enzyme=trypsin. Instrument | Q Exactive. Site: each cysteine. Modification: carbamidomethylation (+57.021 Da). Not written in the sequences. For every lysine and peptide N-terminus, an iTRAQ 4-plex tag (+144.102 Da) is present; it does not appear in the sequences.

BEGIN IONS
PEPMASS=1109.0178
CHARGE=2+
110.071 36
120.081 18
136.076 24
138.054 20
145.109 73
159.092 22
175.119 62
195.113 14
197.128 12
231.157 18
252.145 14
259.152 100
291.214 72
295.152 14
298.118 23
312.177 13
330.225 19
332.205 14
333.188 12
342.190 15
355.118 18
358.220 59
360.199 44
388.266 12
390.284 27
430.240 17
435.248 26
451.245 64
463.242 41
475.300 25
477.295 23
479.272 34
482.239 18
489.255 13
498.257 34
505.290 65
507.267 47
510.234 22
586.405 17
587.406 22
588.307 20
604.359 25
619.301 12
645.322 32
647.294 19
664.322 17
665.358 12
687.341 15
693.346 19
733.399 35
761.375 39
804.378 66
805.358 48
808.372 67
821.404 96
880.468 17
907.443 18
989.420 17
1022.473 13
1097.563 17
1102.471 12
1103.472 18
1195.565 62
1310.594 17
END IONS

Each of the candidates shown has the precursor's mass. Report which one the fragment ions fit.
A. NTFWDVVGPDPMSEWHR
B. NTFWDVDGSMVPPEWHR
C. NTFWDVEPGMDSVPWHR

B fits best. The matched b and y ions number 10 for A, 13 for B and 10 for C.

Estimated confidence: very high
Matched peaks:
y1 +R 175.119
y2 +H 312.177
y3 +W 498.257
y6 +PPE 821.404
y10 1195.565
y11 +D 1310.594
b1 +N 259.152
b2 +T 360.199
b3 +F 507.267
b4 +W 693.346
b5 +D 808.372
b6 +V 907.443
b7 +D 1022.473
y2-NH3 295.152
y6-NH3 804.378
b2-H2O 342.190
b3-H2O 489.255
a1 231.157
a2 332.205
a3 479.272
int. PP 195.113
int. VP 197.128
int. PPEW 510.234
int. PPEWH 647.294
Imm-H 110.071
Imm-F 120.081
Imm-W 159.092
whole tag 145.109